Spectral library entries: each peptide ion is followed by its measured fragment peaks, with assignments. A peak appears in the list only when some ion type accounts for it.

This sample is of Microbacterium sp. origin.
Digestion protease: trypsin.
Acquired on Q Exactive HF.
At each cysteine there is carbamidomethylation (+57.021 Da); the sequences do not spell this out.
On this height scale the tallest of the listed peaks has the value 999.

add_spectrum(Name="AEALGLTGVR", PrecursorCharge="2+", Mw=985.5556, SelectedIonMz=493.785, mz=np.array([72.082, 86.097, 102.055, 157.134, 173.092, 175.119, 185.129, 201.087, 242.149, 272.123, 331.210, 415.230, 432.258, 545.341, 602.361, 715.443, 786.482]), rel=np.array([26, 196, 115, 138, 599, 127, 52, 955, 38, 617, 57, 45, 255, 100, 999, 337, 548]), ann=["immonium V", "immonium L/I", "immonium E", "internal AL-28", "a2", "y1", "internal AL", "b2", "internal ALG", "b3", "y3", "y4-17", "y4", "y5", "y6", "y7", "y8"])
Confidence in the match: 99%

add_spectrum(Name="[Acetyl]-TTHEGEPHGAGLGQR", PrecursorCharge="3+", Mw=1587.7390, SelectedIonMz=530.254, mz=np.array([110.072, 175.118, 242.150, 382.170, 398.212, 446.738, 511.212, 568.236, 601.332, 658.365, 697.279, 795.424, 892.468]), rel=np.array([761, 200, 75, 85, 73, 70, 204, 78, 90, 999, 299, 65, 74]), ann=["immonium H", "y1", "internal AGL", "b3", "y8(2+)", "y9(2+)", "b4", "b5", "y6", "y7", "b6", "y8", "y9"])
Confidence in the match: 99%

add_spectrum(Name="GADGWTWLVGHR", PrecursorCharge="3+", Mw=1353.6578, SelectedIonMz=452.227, mz=np.array([101.071, 129.066, 159.092, 175.120, 369.199, 468.268, 581.350, 767.430]), rel=np.array([732, 308, 999, 895, 343, 773, 384, 258]), ann=["a2", "b2", "immonium W", "y1", "y3", "y4", "y5", "y6"])
Confidence in the match: 99%